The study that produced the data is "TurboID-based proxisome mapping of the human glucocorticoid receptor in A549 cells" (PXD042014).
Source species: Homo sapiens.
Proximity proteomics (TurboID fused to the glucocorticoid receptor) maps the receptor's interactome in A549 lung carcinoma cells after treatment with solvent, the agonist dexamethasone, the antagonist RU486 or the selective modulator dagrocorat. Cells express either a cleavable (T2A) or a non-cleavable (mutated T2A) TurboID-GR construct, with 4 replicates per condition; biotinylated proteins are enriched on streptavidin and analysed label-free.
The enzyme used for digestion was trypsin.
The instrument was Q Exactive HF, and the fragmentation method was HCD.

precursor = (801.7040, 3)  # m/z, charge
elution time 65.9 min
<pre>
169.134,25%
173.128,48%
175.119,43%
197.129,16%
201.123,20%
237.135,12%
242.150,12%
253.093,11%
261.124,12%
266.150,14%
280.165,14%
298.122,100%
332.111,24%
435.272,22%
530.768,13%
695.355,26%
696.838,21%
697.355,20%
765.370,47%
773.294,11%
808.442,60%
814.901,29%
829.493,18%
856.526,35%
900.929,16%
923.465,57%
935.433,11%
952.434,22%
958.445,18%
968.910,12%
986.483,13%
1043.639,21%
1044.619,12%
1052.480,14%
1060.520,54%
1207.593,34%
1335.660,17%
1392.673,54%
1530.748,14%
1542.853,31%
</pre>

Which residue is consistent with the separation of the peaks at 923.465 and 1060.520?
The two peaks differ by 137.055; this matches histidine (H), residue mass 137.059.

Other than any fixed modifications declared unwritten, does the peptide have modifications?
None to report.

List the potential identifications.
CPVTVCGDVHGQFHDLMELFR
Posterior probability: 0.99

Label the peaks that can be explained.
169.134,int. PV-CO
173.128,int. VT-CO
175.119,y1+
197.129,int. PV
201.123,int. VT
237.135,int. VH
253.093,int. HD
435.272,y3+
530.768,y8++
695.355,y5+
696.838,y11++
765.370,y12++
808.442,y6+
814.901,y13++
900.929,y15++
923.465,y7+
952.434,y16++
1060.520,y8+
1207.593,y9+
1335.660,y10+
1392.673,y11+

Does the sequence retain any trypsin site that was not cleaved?
There are none.